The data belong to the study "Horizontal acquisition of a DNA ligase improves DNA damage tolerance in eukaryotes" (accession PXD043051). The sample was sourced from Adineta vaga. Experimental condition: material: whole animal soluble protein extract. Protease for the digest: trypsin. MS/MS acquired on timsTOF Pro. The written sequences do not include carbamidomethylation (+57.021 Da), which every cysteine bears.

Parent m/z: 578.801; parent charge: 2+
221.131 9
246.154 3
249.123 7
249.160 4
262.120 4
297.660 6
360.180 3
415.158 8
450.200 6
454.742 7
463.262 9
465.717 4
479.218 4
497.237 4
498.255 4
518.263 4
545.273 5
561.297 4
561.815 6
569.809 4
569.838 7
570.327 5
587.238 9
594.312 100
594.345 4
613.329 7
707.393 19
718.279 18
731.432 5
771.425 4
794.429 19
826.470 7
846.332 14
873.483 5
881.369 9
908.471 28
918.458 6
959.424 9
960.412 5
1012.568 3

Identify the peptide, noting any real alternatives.
TFNSLPHNAR
Match confidence: firm

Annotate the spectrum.
594.312 -> y5 | 908.471 -> y8 | 707.393 -> y6 | 794.429 -> y7 | 221.131 -> a2 | 454.742 -> y8^2 | 249.123 -> b2 | 450.200 -> b4 | 297.660 -> y5^2 | 545.273 -> b5-H2O | 262.120 -> FN internal | 246.154 -> y2

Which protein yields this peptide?
Adenylosuccinate synthetase (XAT740_LOCUS10128, A0A814CK25, Adineta ricciae), residues 408 to 417 (shared; other genes: 10).

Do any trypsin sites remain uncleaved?
Count: 0.